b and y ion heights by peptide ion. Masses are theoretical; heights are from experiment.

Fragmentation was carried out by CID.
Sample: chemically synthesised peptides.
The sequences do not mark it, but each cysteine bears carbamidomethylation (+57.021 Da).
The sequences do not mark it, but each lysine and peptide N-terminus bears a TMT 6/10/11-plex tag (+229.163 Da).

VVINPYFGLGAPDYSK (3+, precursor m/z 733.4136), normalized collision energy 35
376.276  11 "y(1)"
419.729  20 "y(5)^2+"
455.248  2 "y(6)^2+"
463.308  13 "y(2)"
483.758  2 "y(7)^2+"
540.300  1 "y(8)^2+"
568.811  4 "y(9)^2+"
626.371  6 "y(3)"
642.345  1 "y(10)^2+"
655.434  4 "b(4)"
741.398  2 "y(4)"
838.451  100 "y(5)"
909.488  6 "y(6)"
915.550  4 "b(6)"
966.509  13 "y(7)"
1062.619  4 "b(7)"
1119.640  7 "b(8)"
1136.615  1 "y(9)"
1232.724  2 "b(9)"
1289.745  1 "b(10)"
1360.783  11 "b(11)"

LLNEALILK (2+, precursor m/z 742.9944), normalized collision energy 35
343.254  52 "b(1)"
376.276  70 "y(1)"
456.338  38 "b(2)"
489.360  100 "y(2)"
570.381  30 "b(3)"
571.871  9 "y(8)^2+"
602.444  69 "y(3)"
699.424  78 "b(4)"
715.528  53 "y(4)"
770.461  65 "b(5)"
786.565  74 "y(5)"
883.545  84 "b(6)"
915.608  28 "y(6)"
996.629  88 "b(7)"
1029.651  67 "y(7)"
1109.713  45 "b(8)"
1142.735  69 "y(8)"

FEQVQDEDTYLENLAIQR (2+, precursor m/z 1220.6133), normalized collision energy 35
377.239  9 "b(1)"
416.262  2 "y(3)"
487.299  7 "y(4)"
506.281  34 "b(2)"
600.383  6 "y(5)"
634.340  55 "b(3)"
714.426  33 "y(6)"
732.870  2 "y(12)^2+"
733.408  39 "b(4)"
790.384  1 "y(13)^2+"
843.468  15 "y(7)"
854.413  1 "y(14)^2+"
861.467  31 "b(5)"
903.947  2 "y(15)^2+"
956.552  19 "y(8)"
976.494  100 "b(6)"
1032.498  2 "y(17)^2+"
1105.536  24 "b(7)"
1119.616  16 "y(9)"
1220.563  9 "b(8)"
1321.611  11 "b(9)"
1335.690  21 "y(11)"
1464.733  58 "y(12)"
1484.674  12 "b(10)"
1579.760  19 "y(13)"
1597.758  10 "b(11)"
1707.818  11 "y(14)"
1726.801  11 "b(12)"
1806.887  11 "y(15)"
1840.844  5 "b(13)"
1934.945  4 "y(16)"
1953.928  4 "b(14)"

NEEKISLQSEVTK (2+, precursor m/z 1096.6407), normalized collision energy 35
344.213  4 "b(1)"
376.276  31 "y(1)"
473.256  16 "b(2)"
477.323  57 "y(2)"
576.392  48 "y(3)"
580.340  3 "b(6)^2+"
602.298  21 "b(3)"
636.882  21 "b(7)^2+"
700.911  19 "b(8)^2+"
705.434  18 "y(4)"
744.427  8 "b(9)^2+"
792.466  58 "y(5)"
795.995  70 "y(10)^2+"
808.948  43 "b(10)^2+"
858.483  34 "b(11)^2+"
860.516  56 "y(11)^2+"
909.006  19 "b(12)^2+"
920.525  38 "y(6)"
925.038  33 "y(12)^2+"
959.556  100 "b(4)"
1033.609  42 "y(7)"
1072.640  100 "b(5)"
1120.641  98 "y(8)"
1159.672  32 "b(6)"
1233.725  50 "y(9)"
1272.756  34 "b(7)"
1400.815  44 "b(8)"
1487.847  12 "b(9)"
1590.983  20 "y(10)"
1616.890  45 "b(10)"
1715.958  43 "b(11)"
1720.026  15 "y(11)"
1817.006  18 "b(12)"
1849.068  5 "y(12)"